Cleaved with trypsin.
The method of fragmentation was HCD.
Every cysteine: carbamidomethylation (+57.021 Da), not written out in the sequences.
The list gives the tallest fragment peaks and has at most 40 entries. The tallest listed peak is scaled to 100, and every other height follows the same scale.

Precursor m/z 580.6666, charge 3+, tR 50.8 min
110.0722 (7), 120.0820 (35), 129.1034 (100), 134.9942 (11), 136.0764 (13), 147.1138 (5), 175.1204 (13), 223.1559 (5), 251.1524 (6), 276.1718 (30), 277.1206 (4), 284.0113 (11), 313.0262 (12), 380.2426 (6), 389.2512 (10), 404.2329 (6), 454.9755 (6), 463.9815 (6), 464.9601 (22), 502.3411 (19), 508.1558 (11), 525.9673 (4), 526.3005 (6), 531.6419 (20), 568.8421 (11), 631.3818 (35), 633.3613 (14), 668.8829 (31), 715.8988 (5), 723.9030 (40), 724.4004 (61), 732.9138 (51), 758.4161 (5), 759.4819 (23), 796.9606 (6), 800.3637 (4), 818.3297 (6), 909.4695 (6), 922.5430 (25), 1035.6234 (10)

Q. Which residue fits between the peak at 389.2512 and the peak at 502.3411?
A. Gap 113.0899: leucine or isoleucine (L/I), residue mass 113.0841.

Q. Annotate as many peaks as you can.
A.
175.1204	y1
389.2512	y3
502.3411	y4
631.3818	y5
759.4819	y6
380.2426	y6²⁺
922.5430	y7
1035.6234	y8
568.8421	y9²⁺
633.3613	y10²⁺
668.8829	y11²⁺
796.9606	y13²⁺
531.6419	y13³⁺
276.1718	b2
404.2329	b3
732.9138	b12²⁺
723.9030	b12-H2O²⁺
724.4004	b12-NH3²⁺
120.0820	immonium F
136.0764	immonium Y

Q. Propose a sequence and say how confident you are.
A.
- FKQAETLYKEILTR | 0.99